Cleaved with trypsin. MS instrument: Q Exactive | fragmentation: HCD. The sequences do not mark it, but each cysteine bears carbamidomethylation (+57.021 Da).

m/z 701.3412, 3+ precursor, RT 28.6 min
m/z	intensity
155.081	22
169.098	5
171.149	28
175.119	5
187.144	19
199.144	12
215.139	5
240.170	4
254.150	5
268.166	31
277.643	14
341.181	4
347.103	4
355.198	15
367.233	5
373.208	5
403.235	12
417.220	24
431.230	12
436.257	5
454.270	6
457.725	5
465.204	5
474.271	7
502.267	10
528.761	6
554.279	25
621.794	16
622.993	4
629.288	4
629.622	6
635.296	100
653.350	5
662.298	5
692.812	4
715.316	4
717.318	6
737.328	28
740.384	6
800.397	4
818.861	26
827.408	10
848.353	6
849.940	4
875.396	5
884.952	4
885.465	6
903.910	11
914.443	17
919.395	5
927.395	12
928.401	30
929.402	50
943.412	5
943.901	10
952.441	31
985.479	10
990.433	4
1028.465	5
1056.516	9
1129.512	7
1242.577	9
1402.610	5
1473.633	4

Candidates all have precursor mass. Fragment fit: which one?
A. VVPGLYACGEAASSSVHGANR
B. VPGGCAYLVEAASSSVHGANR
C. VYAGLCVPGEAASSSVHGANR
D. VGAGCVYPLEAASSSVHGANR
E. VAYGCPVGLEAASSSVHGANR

The answer is A.

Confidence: 0.99
Explained peaks:
ion	m/z
int. PG	155.081
a2	171.149
y1	175.119
b2	199.144
int. VPG	254.150
int. PGL	268.166
y5++	277.643
int. CGE	347.103
int. VPGL	367.233
y4	417.220
int. PGLY	431.230
y9++	457.725
int. PGLYA	502.267
y11++	528.761
y5	554.279
y13++	621.794
y19+++	635.296
y6	653.350
int. PGLYAC	662.298
y15++	737.328
y7	740.384
y16++	818.861
y8	827.408
y17++	875.396
y18++	903.910
y9	914.443
y19++	952.441
y10	985.479
y11	1056.516
y13	1242.577
y14	1402.610